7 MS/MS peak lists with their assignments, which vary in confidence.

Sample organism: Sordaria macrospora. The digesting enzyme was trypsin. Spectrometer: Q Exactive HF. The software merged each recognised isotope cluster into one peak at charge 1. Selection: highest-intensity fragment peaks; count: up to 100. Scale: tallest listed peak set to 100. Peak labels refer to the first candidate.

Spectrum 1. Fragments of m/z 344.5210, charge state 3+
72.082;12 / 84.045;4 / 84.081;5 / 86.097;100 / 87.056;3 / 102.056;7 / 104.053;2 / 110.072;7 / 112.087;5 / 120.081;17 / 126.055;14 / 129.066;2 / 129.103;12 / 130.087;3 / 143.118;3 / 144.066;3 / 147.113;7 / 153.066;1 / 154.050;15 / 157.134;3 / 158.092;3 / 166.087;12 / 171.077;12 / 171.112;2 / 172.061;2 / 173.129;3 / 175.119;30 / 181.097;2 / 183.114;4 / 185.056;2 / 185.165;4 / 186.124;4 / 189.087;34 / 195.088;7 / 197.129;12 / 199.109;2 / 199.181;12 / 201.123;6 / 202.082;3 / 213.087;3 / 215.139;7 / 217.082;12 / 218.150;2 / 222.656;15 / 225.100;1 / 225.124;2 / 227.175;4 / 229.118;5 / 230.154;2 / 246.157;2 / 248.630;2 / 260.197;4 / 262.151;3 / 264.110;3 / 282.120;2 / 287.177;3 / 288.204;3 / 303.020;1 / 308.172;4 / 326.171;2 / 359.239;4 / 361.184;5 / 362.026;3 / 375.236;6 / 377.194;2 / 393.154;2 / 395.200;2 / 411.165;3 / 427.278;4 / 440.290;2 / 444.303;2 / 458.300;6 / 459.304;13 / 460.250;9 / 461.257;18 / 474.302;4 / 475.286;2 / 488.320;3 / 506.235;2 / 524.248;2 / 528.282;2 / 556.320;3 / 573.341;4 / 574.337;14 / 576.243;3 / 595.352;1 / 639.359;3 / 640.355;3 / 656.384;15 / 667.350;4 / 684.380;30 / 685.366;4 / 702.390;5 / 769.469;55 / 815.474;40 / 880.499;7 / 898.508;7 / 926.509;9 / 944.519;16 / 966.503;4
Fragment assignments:
* 175.119 = y1 +R
* 444.303 = y3 +LR
* 222.656 = y3^2+
* 287.177 = y4^2+ +E
* 702.390 = y5 +T[+27.9949]
* 815.474 = y6 +I
* 944.519 = y7 +E
* 217.082 = b2 +SE
* 158.092 = y1-17
* 427.278 = y3-17
* 556.320 = y4-17
* 684.380 = y5-18
* 685.366 = y5-17
* 926.509 = y7-18
* 189.087 = a2
* 528.282 = int(T[+27.9949]ELR)
* 84.045 = imm E-18
* 86.097 = imm L/I
* 102.056 = imm E
* 112.087 = imm R-17
Possible peptides:
1. SEIT[+27.9949]ELRR [high, 85%]
2. another sequence or form [very low, 15%]
Mods: formylation on T4
Chemical formula: C42H74N14O16
Monoisotopic mass: 1030.5407 Da
Precursor neutral mass: 1030.541 Da
Residues the ladder does not order: L6-R7

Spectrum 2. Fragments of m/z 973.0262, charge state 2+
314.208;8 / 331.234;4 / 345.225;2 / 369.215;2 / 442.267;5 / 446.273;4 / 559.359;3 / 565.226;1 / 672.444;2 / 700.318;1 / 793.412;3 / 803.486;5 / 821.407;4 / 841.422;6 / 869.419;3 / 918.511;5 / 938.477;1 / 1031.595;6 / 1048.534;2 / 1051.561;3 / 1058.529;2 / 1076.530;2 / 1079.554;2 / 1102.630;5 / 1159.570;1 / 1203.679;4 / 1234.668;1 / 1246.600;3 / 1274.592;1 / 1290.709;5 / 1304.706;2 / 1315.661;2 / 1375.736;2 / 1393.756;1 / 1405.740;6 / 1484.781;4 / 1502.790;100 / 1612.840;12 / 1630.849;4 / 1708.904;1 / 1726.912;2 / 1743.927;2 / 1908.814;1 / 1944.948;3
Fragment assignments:
* 345.225 = y3 +LGR
* 446.273 = y4 +T
* 559.359 = y5 +L
* 672.444 = y6 +L
* 803.486 = y7 +M
* 918.511 = y8 +D
* 1031.595 = y9 +L
* 1102.630 = y10 +A
* 1203.679 = y11 +T
* 1290.709 = y12 +S
* 1405.740 = y13 +D
* 1502.790 = y14 +P
* 1630.849 = y15 +Q
* 1743.927 = y16 +L
* 314.208 = b3 +TVL
* 442.267 = b4 +Q
* 1484.781 = y14-18
* 1612.840 = y15-18
* 1726.912 = y16-17
Possible peptides:
1. TVLQPDSTALDMLLTLGR isolated at M+1 [very high, 99%]
Mods: none
Chemical formula: C84H146N22O28S
Monoisotopic mass: 1943.0398 Da
Precursor neutral mass: 1944.038 Da (M+1 peak)
Residues the ladder does not order: T1-V2, L16-R18

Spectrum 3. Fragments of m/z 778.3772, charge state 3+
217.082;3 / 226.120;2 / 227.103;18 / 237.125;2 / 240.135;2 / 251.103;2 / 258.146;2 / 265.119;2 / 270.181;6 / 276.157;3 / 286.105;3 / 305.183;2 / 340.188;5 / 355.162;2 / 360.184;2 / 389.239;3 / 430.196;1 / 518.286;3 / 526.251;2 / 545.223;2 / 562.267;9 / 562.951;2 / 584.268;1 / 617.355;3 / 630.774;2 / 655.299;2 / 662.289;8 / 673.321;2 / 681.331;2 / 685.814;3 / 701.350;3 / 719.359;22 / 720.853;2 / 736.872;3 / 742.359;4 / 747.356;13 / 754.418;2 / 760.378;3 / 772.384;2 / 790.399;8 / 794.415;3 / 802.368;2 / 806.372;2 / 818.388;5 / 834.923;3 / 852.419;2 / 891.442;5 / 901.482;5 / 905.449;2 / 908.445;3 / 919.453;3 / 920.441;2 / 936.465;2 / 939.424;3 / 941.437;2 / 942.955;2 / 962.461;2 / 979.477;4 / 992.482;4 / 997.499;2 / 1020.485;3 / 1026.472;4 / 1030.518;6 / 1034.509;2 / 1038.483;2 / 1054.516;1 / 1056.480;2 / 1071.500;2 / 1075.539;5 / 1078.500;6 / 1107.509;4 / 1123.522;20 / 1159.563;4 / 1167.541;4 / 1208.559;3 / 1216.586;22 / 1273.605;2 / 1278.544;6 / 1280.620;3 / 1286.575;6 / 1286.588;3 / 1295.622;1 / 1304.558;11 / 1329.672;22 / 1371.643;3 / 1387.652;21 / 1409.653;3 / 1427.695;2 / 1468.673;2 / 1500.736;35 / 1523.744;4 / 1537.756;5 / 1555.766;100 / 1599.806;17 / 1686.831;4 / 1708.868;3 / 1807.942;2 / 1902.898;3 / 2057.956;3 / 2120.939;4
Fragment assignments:
* 305.183 = y3 +GTK
* 806.372 = y7
* 905.449 = y8 +V
* 1075.539 = y10 +GI
* 1523.744 = y14
* 1708.868 = y16 +GK
* 1807.942 = y17 +V
* 1034.509 = y19^2+ +ME
* 265.119 = b2 +YT
* 1427.695 = b13
* 1409.653 = y13-17
* 790.399 = b15-18^2+
* 237.125 = a2
* 772.384 = prec-17^3+
Possible peptides:
1. YTMEVGKPDHVGIVAEWDGTK isolated at M+1 [low, 50%]
2. another sequence or form [low, 50%]
Precursor neutral mass: 2332.110 Da (M+1 peak)

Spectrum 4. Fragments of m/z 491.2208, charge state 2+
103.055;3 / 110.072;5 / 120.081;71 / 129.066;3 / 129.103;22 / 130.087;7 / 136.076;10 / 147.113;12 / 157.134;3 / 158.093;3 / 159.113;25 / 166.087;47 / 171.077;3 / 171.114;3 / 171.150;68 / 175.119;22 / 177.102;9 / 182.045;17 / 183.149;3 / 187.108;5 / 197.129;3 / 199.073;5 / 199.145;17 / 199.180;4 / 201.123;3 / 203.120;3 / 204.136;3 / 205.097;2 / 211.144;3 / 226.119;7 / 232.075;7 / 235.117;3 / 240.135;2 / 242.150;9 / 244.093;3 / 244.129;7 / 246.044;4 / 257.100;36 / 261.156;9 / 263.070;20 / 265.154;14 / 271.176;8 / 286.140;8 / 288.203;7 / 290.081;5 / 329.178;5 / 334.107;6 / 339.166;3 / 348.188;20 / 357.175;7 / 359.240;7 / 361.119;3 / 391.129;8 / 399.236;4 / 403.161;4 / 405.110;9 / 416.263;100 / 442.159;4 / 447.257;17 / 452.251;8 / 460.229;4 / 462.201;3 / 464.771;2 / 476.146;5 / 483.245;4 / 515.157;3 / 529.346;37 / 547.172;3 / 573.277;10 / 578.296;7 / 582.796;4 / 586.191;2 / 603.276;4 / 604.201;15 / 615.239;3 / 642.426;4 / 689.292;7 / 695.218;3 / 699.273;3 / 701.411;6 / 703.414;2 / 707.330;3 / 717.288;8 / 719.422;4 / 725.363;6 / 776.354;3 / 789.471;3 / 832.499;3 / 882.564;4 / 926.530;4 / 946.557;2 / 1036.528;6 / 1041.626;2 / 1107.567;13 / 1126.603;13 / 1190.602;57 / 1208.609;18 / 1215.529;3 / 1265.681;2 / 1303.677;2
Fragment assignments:
* 166.087 = y1 +F
* 265.154 = y2 +V
* 232.075 = b2 +AC[+57.0215]
* 361.119 = b3 +E
* 476.146 = b4 +D
* 604.201 = b6 +AG
* 717.288 = b7 +I
* 586.191 = b6-18
* 699.273 = b7-18
* 689.292 = a7
* 120.081 = imm F
Possible peptides:
1. AC[+57.0215]EDAGIVF [high, 90%]
Mods: carbamidomethylation on C2
Chemical formula: C42H64N10O15S
Monoisotopic mass: 980.4273 Da
Precursor neutral mass: 980.427 Da
Peptide ends: one end was not made by the enzyme
Residues the ladder does not order: A1-C2, A5-G6

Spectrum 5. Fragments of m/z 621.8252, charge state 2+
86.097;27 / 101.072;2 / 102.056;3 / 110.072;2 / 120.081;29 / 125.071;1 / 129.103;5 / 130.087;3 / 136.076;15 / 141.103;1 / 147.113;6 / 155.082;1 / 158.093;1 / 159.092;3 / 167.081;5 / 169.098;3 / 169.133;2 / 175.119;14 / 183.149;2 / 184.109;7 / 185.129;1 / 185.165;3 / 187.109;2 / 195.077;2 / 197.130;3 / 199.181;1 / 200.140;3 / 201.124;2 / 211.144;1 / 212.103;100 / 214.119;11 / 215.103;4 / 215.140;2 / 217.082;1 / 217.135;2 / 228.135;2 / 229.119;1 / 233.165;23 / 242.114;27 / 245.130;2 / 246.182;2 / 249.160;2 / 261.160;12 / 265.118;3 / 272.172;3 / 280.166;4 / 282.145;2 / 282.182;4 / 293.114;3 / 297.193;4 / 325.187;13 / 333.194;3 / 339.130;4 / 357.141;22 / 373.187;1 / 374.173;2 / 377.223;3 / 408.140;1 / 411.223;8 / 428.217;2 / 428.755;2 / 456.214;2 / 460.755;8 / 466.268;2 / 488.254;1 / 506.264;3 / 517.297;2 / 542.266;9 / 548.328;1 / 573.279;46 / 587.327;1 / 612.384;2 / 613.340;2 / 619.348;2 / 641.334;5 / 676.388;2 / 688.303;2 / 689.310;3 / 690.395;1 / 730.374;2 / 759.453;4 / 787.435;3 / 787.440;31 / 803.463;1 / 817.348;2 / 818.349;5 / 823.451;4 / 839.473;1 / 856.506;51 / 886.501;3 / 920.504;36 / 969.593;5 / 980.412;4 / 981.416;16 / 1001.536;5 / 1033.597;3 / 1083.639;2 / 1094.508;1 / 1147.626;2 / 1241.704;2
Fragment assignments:
* 147.113 = y1 +K
* 246.182 = y2 +V
* 377.223 = y3 +M
* 506.264 = y4 +E
* 619.348 = y5 +L
* 787.440 = y7 +PA
* 886.501 = y8 +V
* 1001.536 = y9 +D
* 242.114 = b3 +[+27.9949]-GGV
* 357.141 = b4 +D
* 456.214 = b5 +V
* 129.103 = y1-18
* 130.087 = y1-17
* 488.254 = y4-18
* 339.130 = b4-18
* 214.119 = a3
* 428.217 = a5
* 282.182 = int(PAL)
* 374.173 = int(LEM)
* 411.223 = int(VDVP)
* 542.266 = int(PALEM)
* 641.334 = int(PALEMV)
* 86.097 = imm L/I
* 102.056 = imm E
Possible peptides:
1. [+27.9949]-GGVDVPALEMVK [moderate, 80%]
2. another sequence or form [very low, 20%]
Precursor neutral mass: 1241.636 Da

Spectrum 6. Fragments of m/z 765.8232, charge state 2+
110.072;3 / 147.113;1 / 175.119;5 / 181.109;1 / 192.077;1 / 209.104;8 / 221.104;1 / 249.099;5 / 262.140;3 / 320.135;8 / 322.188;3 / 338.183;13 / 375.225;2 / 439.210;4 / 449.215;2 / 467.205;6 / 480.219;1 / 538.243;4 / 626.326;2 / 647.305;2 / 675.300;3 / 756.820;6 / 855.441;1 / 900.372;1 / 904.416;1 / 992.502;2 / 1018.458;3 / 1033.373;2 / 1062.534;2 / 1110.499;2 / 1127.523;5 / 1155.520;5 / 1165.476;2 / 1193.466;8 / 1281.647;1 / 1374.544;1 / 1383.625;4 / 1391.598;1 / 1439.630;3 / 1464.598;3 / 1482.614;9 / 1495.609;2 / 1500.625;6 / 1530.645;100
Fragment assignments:
* 175.119 = y1 +R
* 338.183 = y2 +Y
* 900.372 = y7
* 209.104 = b2 +AH
* 322.188 = b3 +I
* 1193.466 = b11
* 449.215 = y3-18
* 181.109 = a2
* 1165.476 = a11
* 756.820 = prec-18^2+
* 1530.645 = prec
* 110.072 = imm H
Possible peptides:
1. AHIASEAC[+57.0215]MAEYR with a sodium ion in place of a proton (+21.982 Da); the site is not settled [low, 40%]
2. another sequence or form [low, 60%]
Precursor neutral mass: 1529.632 Da

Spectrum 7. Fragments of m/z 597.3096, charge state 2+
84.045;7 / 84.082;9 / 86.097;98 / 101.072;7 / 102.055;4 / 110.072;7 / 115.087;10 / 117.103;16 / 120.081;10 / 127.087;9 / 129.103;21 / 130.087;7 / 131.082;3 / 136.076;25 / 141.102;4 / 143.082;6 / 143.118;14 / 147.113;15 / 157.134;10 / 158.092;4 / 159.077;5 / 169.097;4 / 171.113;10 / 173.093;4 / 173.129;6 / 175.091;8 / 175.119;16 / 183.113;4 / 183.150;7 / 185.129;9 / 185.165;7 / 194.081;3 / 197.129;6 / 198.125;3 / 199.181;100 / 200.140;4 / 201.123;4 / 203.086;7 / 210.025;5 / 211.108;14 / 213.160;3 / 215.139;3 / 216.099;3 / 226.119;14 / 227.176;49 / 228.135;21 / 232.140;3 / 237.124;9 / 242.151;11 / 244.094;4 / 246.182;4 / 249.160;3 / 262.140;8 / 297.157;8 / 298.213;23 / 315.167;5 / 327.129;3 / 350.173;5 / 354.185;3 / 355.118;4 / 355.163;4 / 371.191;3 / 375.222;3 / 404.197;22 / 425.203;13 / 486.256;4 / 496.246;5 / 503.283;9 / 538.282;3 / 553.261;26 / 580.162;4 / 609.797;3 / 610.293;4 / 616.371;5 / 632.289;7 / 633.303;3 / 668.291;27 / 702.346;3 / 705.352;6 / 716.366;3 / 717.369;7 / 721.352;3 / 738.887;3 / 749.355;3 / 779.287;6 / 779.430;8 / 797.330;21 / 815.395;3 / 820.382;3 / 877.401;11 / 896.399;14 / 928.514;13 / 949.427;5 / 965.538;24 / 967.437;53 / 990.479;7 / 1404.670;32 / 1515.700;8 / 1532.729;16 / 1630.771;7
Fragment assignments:
* 147.113 = y1 +K
* 262.140 = y2 +D
* 425.203 = y3 +Y
* 496.246 = y4 +A
* 553.261 = y5 +G
* 668.291 = y6 +N[+0.9840]
* 797.330 = y7 +E
* 896.399 = y8 +V
* 967.437 = y9 +A
* 227.176 = b2 +II
* 298.213 = b3 +A
* 129.103 = y1-18
* 130.087 = y1-17
* 949.427 = y9-18
* 199.181 = a2
* 143.118 = int(AV-28)
* 157.134 = int(IA-28)
* 171.113 = int(AV)
* 185.129 = int(IA)
* 244.094 = int(N[+0.9840]GA)
* 84.045 = imm E-18
* 84.082 = imm K-17
* 86.097 = imm L/I
* 102.055 = imm E
* 136.076 = imm Y
Possible peptides:
1. IIAVEN[+0.9840]GAYDK [very high, 99%]
Mods: deamidation on N6
Chemical formula: C53H84N12O19
Monoisotopic mass: 1192.5976 Da
Precursor neutral mass: 1192.605 Da
Residues the ladder does not order: none